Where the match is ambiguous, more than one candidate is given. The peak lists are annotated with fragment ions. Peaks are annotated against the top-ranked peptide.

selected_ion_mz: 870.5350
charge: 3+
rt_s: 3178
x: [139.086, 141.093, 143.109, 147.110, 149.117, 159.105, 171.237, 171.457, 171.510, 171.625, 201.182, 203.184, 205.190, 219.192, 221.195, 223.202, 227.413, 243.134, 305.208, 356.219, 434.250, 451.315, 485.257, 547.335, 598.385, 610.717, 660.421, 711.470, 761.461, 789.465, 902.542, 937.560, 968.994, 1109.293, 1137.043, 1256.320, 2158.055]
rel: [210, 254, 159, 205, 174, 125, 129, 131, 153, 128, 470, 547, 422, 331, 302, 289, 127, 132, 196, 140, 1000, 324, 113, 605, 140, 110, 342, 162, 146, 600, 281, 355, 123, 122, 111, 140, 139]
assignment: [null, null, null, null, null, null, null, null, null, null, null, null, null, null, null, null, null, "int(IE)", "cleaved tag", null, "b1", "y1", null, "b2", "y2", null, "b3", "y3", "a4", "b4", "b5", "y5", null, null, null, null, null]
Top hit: (itraq8)-EIIELPLK(itraq8)QPELFK(itraq8) (0.99)
Mods: an iTRAQ 8-plex tag on the N-terminus, an iTRAQ 8-plex tag on K8 and an iTRAQ 8-plex tag on K14
Theoretical neutral mass: 2608.5972 Da
Intensity explained: 45%
Bond coverage: 9 of 13
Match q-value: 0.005
Order taken from the database: P6-Q9, P10-E11

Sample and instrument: Taxonomy: Capra hircus. Experimental condition: strain: Anhui white goat; material: ovary; itraq mix: prepubertal and pubertal ovaries. Digestion of the proteins employed trypsin. The mass spectrometer used for acquisition was Q Exactive HF.